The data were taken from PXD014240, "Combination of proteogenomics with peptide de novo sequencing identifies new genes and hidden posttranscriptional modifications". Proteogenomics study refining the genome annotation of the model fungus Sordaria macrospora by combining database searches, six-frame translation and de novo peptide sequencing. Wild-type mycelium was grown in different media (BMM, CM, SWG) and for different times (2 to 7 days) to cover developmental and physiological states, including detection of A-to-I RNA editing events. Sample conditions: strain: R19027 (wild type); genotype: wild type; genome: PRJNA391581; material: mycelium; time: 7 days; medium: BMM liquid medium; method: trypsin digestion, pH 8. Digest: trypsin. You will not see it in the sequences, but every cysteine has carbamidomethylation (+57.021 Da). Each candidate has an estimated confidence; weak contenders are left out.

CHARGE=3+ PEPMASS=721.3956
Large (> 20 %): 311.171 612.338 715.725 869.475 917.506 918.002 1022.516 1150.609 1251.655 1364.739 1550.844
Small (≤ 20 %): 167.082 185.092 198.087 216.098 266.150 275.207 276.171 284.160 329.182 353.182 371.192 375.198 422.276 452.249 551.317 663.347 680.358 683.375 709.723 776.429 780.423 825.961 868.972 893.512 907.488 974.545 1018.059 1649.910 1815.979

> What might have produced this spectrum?
QSLPSVSVLTKDNIEEFKK (prob. 99%)

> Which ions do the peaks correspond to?
internal PS-H2O at 167.082; internal PS at 185.092; b2-H2O at 198.087; b2 at 216.098; internal PSV-H2O at 266.150; y2 at 275.207; internal FK at 276.171; internal PSV at 284.160; b3-H2O at 311.171; b3 at 329.182; internal PSVS at 371.192; y3 at 422.276; y4 at 551.317; b6 at 612.338; y5 at 680.358; p-NH3(3+) at 715.725; b8-H2O at 780.423; y15(2+) at 868.972; b9-H2O at 893.512; y7 at 907.488; y16(2+) at 917.506; y8 at 1022.516; y9 at 1150.609; y10 at 1251.655; y11 at 1364.739; y13 at 1550.844; y14 at 1649.910; y16-H2O at 1815.979